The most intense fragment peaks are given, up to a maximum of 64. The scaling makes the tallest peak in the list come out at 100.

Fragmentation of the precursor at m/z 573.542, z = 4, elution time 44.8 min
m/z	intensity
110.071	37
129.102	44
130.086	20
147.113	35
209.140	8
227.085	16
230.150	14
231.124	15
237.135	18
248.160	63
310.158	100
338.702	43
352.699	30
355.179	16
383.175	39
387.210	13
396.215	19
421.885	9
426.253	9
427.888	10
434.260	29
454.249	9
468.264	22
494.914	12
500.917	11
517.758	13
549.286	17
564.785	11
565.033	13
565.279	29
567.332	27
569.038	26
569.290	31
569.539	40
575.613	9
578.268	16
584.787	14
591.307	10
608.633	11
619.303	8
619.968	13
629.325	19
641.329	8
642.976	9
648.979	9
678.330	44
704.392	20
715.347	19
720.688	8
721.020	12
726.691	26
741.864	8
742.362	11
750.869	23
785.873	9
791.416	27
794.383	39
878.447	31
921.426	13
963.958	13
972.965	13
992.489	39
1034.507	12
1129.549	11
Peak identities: 147.113 y1 +K; 248.160 y2 +T; 434.260 y4 +SV; 549.286 y5 +D; 678.330 y6 +E; 878.447 y8 +SI; 992.489 y9 +N; 1129.549 y10 +H; 565.279 y10++; 629.325 y11++ +K; 715.347 y13++ +GD; 794.383 y15++ +SA; 575.613 y16+++ +H; 608.633 y17+++ +V; 726.691 y18+++ +K[+226.0776]; 468.264 b2 +IK[+226.0776]; 567.332 b3 +V; 704.392 b4 +H; 352.699 b4++; 791.416 b5 +S; 396.215 b5++; 1034.507 b8 +AGD; 517.758 b8++; 750.869 b12++; 500.917 b12+++; 619.968 b15+++ +IED; 972.965 b16++ +S; 648.979 b16+++; 129.102 y1-H2O; 130.086 y1-NH3; 230.150 y2-H2O; 785.873 y15-NH3++; 387.210 b5-H2O++; 641.329 b10-H2O++; 741.864 b12-H2O++; 742.362 b12-NH3++; 963.958 b16-H2O++; 569.038 precursor-H2O++++; 569.290 precursor-NH3++++; 209.140 int(VH-CO); 237.135 int(VH); 426.253 int(K[+226.0776]V-CO); 454.249 int(K[+226.0776]V); 591.307 int(K[+226.0776]VH); 110.071 imm. H; 569.539 precursor-NH3++++ M+1
Candidates, best first:
1) IK[+226.0776]VHSAGDKHNSIEDSVTK - 85%
Modifications: biotinylation on K2 | Molecular formula: C97H159N29O33S | Calculated mass: 2290.1376 Da | Share of listed intensity explained: 73% | Bond coverage: 17 of 18 | Source protein: Cyclin-T1 (Ccnt1, Q9QWV9) | Species: Mus musculus | Precursor neutral mass: 2290.139 Da | Residues whose order the peaks leave open: G7-D8

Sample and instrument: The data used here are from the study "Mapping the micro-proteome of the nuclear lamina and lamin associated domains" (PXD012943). Source organism: Mus musculus. Peptides were produced with trypsin as the protease. The instrument in this experiment was LTQ Orbitrap; ions were fragmented by HCD.